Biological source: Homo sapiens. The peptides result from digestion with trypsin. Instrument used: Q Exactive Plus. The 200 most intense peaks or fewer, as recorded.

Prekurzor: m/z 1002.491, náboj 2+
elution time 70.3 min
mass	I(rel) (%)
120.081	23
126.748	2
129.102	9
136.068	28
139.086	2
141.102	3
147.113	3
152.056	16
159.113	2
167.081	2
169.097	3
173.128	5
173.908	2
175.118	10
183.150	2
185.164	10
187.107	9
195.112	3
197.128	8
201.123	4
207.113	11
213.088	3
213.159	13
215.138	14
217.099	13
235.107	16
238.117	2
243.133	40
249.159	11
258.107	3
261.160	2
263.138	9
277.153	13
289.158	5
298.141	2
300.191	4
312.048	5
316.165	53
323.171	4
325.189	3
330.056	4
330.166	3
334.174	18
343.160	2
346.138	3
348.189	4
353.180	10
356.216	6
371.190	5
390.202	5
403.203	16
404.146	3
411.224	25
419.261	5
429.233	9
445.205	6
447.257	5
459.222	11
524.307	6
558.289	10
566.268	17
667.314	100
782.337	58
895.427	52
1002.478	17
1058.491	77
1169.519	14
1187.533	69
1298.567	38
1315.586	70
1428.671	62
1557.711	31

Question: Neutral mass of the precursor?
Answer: Multiplying (m/z − 1.00728) by 2 gives a neutral mass of 2002.967 Da.

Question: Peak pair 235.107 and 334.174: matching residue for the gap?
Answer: Spacing 99.067 -> valine (V), residue mass 99.068.

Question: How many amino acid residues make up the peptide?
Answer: 16 residues in total.

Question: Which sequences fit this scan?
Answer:
1) FSVLELQEYLDTYNNR (99%)

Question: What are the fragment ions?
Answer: 120.081 imm(F), 159.113 internal SV-CO, 169.097 internal SV-H2O, 175.118 y(1), 185.164 internal VL-CO, 187.107 internal SV, 207.113 a(2), 213.159 internal VL, 215.138 internal LE-CO, 217.099 b(2)-H2O, 235.107 b(2), 243.133 internal LE, 249.159 internal YL-CO, 258.107 internal QE, 277.153 internal YL, 289.158 y(2), 300.191 internal SVL, 316.165 b(3)-H2O, 330.166 internal LDT, 334.174 b(3), 353.180 internal ELQ-H2O, 356.216 internal LEL, 371.190 internal ELQ, 403.203 y(3), 419.261 a(4), 429.233 internal SVLE, 447.257 b(4), 558.289 b(5)-H2O, 566.268 y(4), 667.314 y(5), 782.337 y(6), 895.427 y(7), 1058.491 y(8), 1169.519 y(9)-H2O, 1187.533 y(9), 1298.567 y(10)-NH3, 1315.586 y(10), 1428.671 y(11), 1557.711 y(12)

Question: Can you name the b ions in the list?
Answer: b2, b3 and b4.

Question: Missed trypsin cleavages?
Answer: No missed sites.

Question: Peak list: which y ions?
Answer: y1, y2, y3, y4, y5, y6, y7, y8, y9, y10, y11 and y12.